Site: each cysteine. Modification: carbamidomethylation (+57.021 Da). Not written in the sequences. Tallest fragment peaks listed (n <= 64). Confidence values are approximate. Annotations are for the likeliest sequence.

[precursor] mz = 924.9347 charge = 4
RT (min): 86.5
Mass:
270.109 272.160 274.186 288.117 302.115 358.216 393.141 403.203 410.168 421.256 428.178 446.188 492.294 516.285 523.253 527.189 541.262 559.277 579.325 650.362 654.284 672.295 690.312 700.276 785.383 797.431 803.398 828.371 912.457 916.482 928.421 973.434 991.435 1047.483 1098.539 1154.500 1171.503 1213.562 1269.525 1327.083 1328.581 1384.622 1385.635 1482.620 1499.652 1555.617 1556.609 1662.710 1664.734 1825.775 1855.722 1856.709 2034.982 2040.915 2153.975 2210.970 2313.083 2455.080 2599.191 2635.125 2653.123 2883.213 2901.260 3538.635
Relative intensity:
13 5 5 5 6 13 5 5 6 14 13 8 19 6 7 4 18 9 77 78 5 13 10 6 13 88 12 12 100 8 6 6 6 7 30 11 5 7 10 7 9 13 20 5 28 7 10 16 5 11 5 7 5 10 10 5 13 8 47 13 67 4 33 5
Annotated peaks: y2 274.186 | y3 421.256 | y4 492.294 | y5 579.325 | y6 650.362 | y7 797.431 | y8 912.457 | y9 1098.539 | y10 1213.562 | y12 1384.622 | y13 1499.652 | y14 1662.710 | y15 1825.775 | y18 2153.975 | y21 2455.080 | y23 2653.123 | y23^2 1327.083 | y31 3538.635 | b3 288.117 | b5 446.188 | b6 559.277 | b7 690.312 | b8 803.398 | b9 916.482 | b19 2034.982 | b21 2313.083 | b24 2599.191 | y13-17 1482.620 | y22-18^2 1269.525 | y23-18 2635.125 | b3-18 270.109 | b5-18 428.178 | b6-18 541.262 | b7-18 672.295 | b8-18 785.383 | internal SAL 272.160 | internal DW 302.115 | internal LMI 358.216 | internal SALM 403.203 | y12 M+1 1385.635
Proposed sequence: GTESALMIIKPTADDAEKYYN(+0.98)GNDWDFASAFVR
Estimated confidence: fairly high, 95%
Modified residues: deamidation on N21
Formula: C165H242N40O55S
Bonds covered: 23 of 32
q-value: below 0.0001
Organism: Sordaria macrospora
Observed mass: 3695.710 Da
Residues whose order the peaks leave open: G1-T2, S4-A5, P11-T12, A13-D15, A16-K18, G22-N23, V32-R33

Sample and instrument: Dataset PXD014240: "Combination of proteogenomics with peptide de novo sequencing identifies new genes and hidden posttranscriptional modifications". Origin (species): Sordaria macrospora. Conditions of this sample: strain: R19027 (wild type); genotype: wild type; genome: PRJNA391581; material: mycelium; time: 7 days; medium: BMM liquid medium; method: trypsin digestion, pH 8. Cleavage enzyme: trypsin.